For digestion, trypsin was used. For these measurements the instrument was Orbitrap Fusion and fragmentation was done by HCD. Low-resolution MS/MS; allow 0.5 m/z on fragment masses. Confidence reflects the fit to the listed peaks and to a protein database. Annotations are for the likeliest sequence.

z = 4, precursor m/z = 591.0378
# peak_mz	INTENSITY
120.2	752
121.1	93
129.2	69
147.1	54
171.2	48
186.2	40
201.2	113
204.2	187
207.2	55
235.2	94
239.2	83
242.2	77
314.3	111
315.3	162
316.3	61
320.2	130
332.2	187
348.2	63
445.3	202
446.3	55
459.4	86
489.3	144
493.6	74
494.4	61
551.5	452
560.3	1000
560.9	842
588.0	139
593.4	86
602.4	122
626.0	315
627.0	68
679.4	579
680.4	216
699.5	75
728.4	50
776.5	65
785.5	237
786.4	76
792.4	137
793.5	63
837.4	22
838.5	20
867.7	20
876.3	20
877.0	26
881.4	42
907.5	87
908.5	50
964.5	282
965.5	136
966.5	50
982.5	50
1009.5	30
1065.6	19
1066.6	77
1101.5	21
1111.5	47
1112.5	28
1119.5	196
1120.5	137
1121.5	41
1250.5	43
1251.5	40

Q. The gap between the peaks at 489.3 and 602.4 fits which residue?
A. The observed gap, 113.1, agrees with the residue mass of leucine or isoleucine (L/I), 113.1.

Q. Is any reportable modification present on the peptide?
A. Negative.

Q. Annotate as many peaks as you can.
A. {"147.1": "y1+ +K", "204.2": "y2+ +G", "332.2": "y3+ +Q", "445.3": "y4+ +L", "679.4": "y6+ +SF", "792.4": "y7+ +I", "907.5": "y8+ +D", "964.5": "y9+ +G", "1111.5": "y10+ +F", "239.2": "b2+ +HT", "489.3": "b4+ +IH", "602.4": "b5+ +I", "459.4": "b10++", "1119.5": "b12+ +SD", "560.3": "b12++", "1250.5": "b13+ +M", "626.0": "b13++", "699.5": "b14++ +F", "129.2": "y1-H2O+", "186.2": "y2-H2O+", "314.3": "y3-H2O+", "315.3": "y3-NH3+", "1101.5": "b12-H2O+", "551.5": "b12-H2O++", "776.5": "b16-H2O++", "785.5": "b16++ or b8-H2O+", "446.3": "y4+ 13C", "680.4": "y6+ 13C", "793.5": "y7+ 13C", "908.5": "y8+ 13C", "965.5": "y9+ 13C", "1120.5": "b12+ 13C", "1251.5": "b13+ 13C"}

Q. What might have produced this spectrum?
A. HTIHIGSGGGSDMFGDISFLQGK - secure, 99%

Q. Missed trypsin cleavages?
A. Missed cleavages: none.

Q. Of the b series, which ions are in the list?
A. b2, b4, b5, b10, b12, b13 and b14.